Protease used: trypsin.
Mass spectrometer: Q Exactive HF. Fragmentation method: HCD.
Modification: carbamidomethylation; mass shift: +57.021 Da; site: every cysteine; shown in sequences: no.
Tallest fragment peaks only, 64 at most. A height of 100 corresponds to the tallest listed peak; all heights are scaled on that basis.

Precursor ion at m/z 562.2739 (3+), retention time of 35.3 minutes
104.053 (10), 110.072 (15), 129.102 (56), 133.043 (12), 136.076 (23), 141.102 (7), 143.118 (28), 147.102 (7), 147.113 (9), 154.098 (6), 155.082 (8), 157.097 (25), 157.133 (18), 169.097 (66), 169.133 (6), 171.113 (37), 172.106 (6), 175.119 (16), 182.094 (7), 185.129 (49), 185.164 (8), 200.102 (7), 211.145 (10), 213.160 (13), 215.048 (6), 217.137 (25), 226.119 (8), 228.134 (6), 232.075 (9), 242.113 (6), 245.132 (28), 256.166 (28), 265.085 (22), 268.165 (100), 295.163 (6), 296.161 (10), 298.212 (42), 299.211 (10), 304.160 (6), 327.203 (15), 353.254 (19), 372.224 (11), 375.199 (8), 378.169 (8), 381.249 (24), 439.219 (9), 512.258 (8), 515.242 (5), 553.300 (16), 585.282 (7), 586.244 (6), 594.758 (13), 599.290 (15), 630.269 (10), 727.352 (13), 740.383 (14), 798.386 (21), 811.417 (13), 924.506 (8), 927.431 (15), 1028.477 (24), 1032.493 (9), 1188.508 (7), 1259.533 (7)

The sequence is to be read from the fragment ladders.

The precursor, m/z 562.2739 with charge state 3+, has neutral mass 1683.800 Da.

y ladder (C-terminus first), start = water + proton (19.018):
y1 175.119: +156.101 = R
y2 304.160: +129.041 = E
y3 375.199: +71.039 = A
y4 512.258: +137.059 = H
y5 599.290: +87.032 = S
y6 727.352: +128.062 = Q
y7 798.386: +71.034 = A
y8 927.431: +129.045 = E
y9 1028.477: +101.046 = T
y10 1188.508: +160.031 = C(+57.02)
y11 1259.533: +71.025 = A
Remaining mass between the last y ion and MH+: 425.27 = an unresolved gap

b series, read from the N-terminus, beginning at a proton (1.007):
b? 157.097: +156.090 = possibly R, or G + V (order not shown)
b? 256.166: +99.069 = V
b? 327.203: +71.037 = A

Joining the ladders at b 327.203 and y 1259.533: 99.08 = V

Result: [156.090]VAVACTEAQSHAER, incomplete where a mass is shown.

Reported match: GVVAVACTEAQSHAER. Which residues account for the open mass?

The gap of 156.090 is GV, calculated 156.090.
Total: 1683.800 Da calculated, 1683.800 Da from the precursor.

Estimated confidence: confident
Interpreted peaks:
110.072 → imm(H)
129.102 → a2
133.043 → imm(C(cam))
157.097 → b2
175.119 → y1
256.166 → b3
299.211 → a4
304.160 → y2
327.203 → b4
375.199 → y3
512.258 → y4
586.244 → y10-NH3++
594.758 → y10++
599.290 → y5
727.352 → y6
740.383 → b8-H2O
798.386 → y7
927.431 → y8
1028.477 → y9
1188.508 → y10
1259.533 → y11